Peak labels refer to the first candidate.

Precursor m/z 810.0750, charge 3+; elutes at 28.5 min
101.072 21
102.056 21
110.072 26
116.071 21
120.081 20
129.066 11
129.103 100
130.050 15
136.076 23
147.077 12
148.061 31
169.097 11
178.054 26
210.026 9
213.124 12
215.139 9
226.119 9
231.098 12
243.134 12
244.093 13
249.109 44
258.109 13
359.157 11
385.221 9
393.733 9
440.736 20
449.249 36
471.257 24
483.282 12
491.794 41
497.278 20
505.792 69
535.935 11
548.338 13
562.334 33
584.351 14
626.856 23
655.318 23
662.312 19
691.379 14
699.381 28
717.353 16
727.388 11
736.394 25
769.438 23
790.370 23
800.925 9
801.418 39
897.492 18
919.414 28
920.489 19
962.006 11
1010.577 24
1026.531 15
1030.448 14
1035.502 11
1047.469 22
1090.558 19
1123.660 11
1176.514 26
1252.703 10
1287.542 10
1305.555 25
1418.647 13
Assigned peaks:
| m/z | ion |
|---|---|
| 101.072 | Q immonium |
| 102.056 | E immonium |
| 130.050 | y1-H2O |
| 148.061 | y1 |
| 215.139 | internal LE-CO |
| 231.098 | y2-H2O |
| 243.134 | internal LE |
| 244.093 | internal DQ |
| 249.109 | y2 |
| 258.109 | internal EQ |
| 359.157 | y3-H2O |
| 385.221 | b7++ |
| 440.736 | b8-NH3++ |
| 449.249 | b8++ |
| 497.278 | b9-NH3++ |
| 505.792 | b9++ |
| 562.334 | b10++ |
| 626.856 | b11++ |
| 662.312 | y5 |
| 691.379 | b12++ |
| 769.438 | b7 |
| 790.370 | y6 |
| 897.492 | b8 |
| 919.414 | y7 |
| 962.006 | b16++ |
| 1010.577 | b9 |
| 1026.531 | b17++ |
| 1030.448 | y8-NH3 |
| 1047.469 | y8 |
| 1090.558 | b18++ |
| 1123.660 | b10 |
| 1176.514 | y9 |
| 1252.703 | b11 |
| 1287.542 | y10-H2O |
| 1305.555 | y10 |
| 1418.647 | y11 |
ID: KAARLNDQLLEEQEQREQTE 99%
Modified residues: none
Molecular formula: C99H166N32O39
Theoretical neutral mass: 2427.1990 Da
Precursor mass error: +1.7 ppm
Explained intensity: 56%
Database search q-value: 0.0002
Measured neutral mass: 2427.203 Da

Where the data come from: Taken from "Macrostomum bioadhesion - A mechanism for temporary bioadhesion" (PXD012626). Origin (species): Macrostomum lignano. Experimental condition: strain: DV1; material: tail tissue; extract: deglycosylated. Proteins were digested with Lys-N. Acquisition: HCD on Q Exactive.